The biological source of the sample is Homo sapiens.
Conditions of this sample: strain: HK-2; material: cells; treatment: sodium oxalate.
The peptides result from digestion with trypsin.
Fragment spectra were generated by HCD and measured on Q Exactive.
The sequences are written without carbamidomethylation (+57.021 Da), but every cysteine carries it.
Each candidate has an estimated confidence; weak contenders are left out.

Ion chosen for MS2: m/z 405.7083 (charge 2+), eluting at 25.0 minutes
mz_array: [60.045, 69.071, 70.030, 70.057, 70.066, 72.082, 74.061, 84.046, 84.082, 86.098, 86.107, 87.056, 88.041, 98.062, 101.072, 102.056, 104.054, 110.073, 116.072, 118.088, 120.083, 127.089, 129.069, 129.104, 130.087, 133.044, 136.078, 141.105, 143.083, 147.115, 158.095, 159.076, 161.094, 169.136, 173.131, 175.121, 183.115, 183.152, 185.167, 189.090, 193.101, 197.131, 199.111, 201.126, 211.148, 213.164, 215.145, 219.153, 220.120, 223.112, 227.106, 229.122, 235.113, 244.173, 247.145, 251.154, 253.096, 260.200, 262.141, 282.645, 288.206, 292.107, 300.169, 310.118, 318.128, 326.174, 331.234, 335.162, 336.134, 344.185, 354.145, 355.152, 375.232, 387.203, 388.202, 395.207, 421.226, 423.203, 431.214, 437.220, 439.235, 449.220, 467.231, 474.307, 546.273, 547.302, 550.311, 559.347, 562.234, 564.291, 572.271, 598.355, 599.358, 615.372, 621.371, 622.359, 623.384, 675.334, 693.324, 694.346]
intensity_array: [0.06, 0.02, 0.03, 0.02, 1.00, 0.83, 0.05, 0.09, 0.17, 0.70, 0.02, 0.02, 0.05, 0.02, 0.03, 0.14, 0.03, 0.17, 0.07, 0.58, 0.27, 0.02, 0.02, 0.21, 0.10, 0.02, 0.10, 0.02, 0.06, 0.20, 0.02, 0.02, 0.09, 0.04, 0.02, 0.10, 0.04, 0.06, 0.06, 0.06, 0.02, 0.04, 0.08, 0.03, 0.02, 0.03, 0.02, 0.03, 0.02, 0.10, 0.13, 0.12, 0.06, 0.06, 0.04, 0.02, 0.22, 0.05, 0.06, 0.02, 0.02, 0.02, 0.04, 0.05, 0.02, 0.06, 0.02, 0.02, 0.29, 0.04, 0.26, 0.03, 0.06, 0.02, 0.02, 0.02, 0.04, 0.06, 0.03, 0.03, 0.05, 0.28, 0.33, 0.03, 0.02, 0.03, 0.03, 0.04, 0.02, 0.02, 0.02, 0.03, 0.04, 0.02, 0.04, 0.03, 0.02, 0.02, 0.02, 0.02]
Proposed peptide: DHTIPEV
Conf.: 90%
Modifications: none
Molecular formula: C35H55N9O13
Calculated monoisotopic mass: 809.3919 Da
Precursor mass error: +12.5 ppm
Cleavages seen: 5 of 6
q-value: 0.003
Organism: Homo sapiens
Order not shown by the fragments: D1-H2
Labelled peaks: 70.066 = imm(P), 72.082 = imm(V), 74.061 = imm(T), 84.046 = imm(E-H2O), 86.098 = imm(L/I), 88.041 = a(1), 102.056 = imm(E), 110.073 = imm(H), 118.088 = y(1), 183.152 = int(IP-CO), 199.111 = int(PE-CO), 211.148 = int(IP), 227.106 = int(PE), 229.122 = y(2)-H2O, 253.096 = b(2), 282.645 = b(5)++, 326.174 = y(3)-H2O, 336.134 = b(3)-H2O, 344.185 = y(3), 354.145 = b(3), 439.235 = a(4), 449.220 = b(4)-H2O, 467.231 = b(4), 546.273 = b(5)-H2O, 564.291 = b(5), 693.324 = b(6)